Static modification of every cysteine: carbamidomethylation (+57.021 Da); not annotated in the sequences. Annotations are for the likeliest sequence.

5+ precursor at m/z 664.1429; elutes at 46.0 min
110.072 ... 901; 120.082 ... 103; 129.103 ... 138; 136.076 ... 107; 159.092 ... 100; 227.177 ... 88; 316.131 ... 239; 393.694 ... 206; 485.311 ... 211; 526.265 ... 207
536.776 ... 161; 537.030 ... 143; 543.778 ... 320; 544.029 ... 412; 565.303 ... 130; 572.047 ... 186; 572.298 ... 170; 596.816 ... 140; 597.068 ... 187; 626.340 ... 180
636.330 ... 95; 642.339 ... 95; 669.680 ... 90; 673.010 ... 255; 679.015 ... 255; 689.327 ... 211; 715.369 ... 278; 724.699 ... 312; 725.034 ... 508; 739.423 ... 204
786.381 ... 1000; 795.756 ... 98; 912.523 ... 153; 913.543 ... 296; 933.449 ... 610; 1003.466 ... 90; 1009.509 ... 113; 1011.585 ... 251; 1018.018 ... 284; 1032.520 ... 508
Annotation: y6 (786.38), imm H (110.07), y7 (933.45), b18+++ isotope (725.03), y8 (1032.52), b18+++ (724.70), b17++ (1018.02), b17+++ (679.02), y5 (689.33), y4 (526.27), y6++ (393.69), b6 (739.42), b5 (626.34), b17-NH3++ (1009.51), imm Y (136.08), imm F (120.08), b16+++ (636.33)
Call: RNINQIKAYISMHSYSQHIVFPYSYTR
Chance of being right: 0.90
Mods: none
Precursor error: +5.1 ppm
Explained intensity: 58%
Protein's organism: Homo sapiens
Measured neutral mass: 3315.678 Da
Residues the ladder does not order: R1-Q5, K7-S16, S24-R27

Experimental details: Species: Homo sapiens. Cleaved with trypsin. MS/MS fragmentation: HCD.